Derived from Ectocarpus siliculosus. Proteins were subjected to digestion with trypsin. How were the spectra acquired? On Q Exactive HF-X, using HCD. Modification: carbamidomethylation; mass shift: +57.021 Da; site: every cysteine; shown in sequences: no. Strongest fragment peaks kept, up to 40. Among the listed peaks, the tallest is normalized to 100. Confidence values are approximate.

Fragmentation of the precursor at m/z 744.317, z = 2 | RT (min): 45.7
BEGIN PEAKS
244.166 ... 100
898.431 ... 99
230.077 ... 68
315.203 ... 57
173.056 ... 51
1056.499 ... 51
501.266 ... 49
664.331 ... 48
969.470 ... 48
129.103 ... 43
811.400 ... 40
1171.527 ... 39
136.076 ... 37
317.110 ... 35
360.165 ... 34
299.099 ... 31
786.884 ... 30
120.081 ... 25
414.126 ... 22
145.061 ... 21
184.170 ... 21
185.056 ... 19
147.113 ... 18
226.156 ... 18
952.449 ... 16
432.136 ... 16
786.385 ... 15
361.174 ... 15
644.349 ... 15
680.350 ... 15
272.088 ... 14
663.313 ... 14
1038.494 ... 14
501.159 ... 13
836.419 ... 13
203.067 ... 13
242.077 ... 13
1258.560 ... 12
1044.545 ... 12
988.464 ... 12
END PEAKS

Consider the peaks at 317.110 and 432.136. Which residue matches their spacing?
A residue mass of 115.027, that of aspartate (D), matches the observed gap of 115.026.

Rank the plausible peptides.
DGGSDSASFYGEAPK 0.99

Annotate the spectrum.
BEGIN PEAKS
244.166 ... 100 [y(2)]
898.431 ... 99 [y(8)]
230.077 ... 68 [b(3)]
315.203 ... 57 [y(3)]
173.056 ... 51 [b(2)]
1056.499 ... 51 [y(10)]
501.266 ... 49 [y(5)]
664.331 ... 48 [y(6)]
969.470 ... 48 [y(9)]
129.103 ... 43 [y(1)-H2O]
811.400 ... 40 [y(7)]
1171.527 ... 39 [y(11)]
136.076 ... 37 [Y immonium]
317.110 ... 35 [b(4)]
360.165 ... 34 [?]
299.099 ... 31 [b(4)-H2O]
786.884 ... 30 [?]
120.081 ... 25 [F immonium]
414.126 ... 22 [b(5)-H2O]
145.061 ... 21 [a(2)]
184.170 ... 21 [?]
185.056 ... 19 [int(SD-H2O)]
147.113 ... 18 [y(1)]
226.156 ... 18 [y(2)-H2O]
952.449 ... 16 [y(9)-NH3]
432.136 ... 16 [b(5)]
786.385 ... 15 [?]
361.174 ... 15 [?]
644.349 ... 15 [?]
680.350 ... 15 [?]
272.088 ... 14 [?]
663.313 ... 14 [?]
1038.494 ... 14 [y(10)-H2O]
501.159 ... 13 [b(6)-H2O]
836.419 ... 13 [?]
203.067 ... 13 [int(SD)]
242.077 ... 13 [?]
1258.560 ... 12 [y(12)]
1044.545 ... 12 [?]
988.464 ... 12 [?]
END PEAKS

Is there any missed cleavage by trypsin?
The peptide contains none.

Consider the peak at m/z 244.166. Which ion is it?
m/z 244.166 represents y(2), namely the last 2 residues (PK), charge 1+.

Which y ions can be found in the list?
y1, y2, y3, y5, y6, y7, y8, y9, y10, y11 and y12.

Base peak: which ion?
The identity of the m/z 244.166 peak is y(2): the last 2 residues (PK), charge 1+.